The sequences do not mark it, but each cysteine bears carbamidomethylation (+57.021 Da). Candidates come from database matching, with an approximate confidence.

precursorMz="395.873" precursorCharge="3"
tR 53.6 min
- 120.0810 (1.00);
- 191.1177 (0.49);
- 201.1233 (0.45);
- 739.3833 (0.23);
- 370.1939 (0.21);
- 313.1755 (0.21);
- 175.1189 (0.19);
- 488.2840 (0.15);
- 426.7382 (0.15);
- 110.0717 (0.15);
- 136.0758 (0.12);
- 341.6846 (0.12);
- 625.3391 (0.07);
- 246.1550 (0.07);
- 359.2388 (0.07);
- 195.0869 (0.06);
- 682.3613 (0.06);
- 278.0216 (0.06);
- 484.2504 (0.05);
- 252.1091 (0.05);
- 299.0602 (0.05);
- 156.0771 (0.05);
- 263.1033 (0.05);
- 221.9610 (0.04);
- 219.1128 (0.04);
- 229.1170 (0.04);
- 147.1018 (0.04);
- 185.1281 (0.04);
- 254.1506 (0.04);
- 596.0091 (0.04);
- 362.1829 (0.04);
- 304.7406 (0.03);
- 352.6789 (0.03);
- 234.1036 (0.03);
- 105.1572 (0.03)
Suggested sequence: AFDLGGHEIAR (secure, 99%)
Calculated monoisotopic mass: 1184.5938 Da
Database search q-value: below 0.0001
Protein match: Uncharacterized protein (CHLRE_11g468300v5, A8JC30)
Residues: 68-78
Species: Chlamydomonas reinhardtii
Observed mass: 1184.597 Da
What each peak is:
- y1 +R, 175.1189
- y2 +A, 246.1550
- y3 +I, 359.2388
- y4 +E, 488.2840
- y5 +H, 625.3391
- y5(2+), 313.1755
- y6 +G, 682.3613
- y6(2+), 341.6846
- y7 +G, 739.3833
- y7(2+), 370.1939
- y8(2+) +L, 426.7382
- y9(2+) +D, 484.2504
- b2 +AF, 219.1128
- a2, 191.1177
- int. IA, 185.1281
- int. GH, 195.0869
- int. DL-28, 201.1233
- int. DL, 229.1170
- int. GGH, 252.1091
- int. FD, 263.1033
- immonium H, 110.0717
- immonium F, 120.0810

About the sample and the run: The sample was prepared from Chlamydomonas reinhardtii. Conditions of this sample: strain: 21gr (CC-1690, mt+); genotype: wild type; material: cilia. The enzyme used for digestion was trypsin. The peptide ions were fragmented by HCD; the mass spectrometer was Q Exactive HF.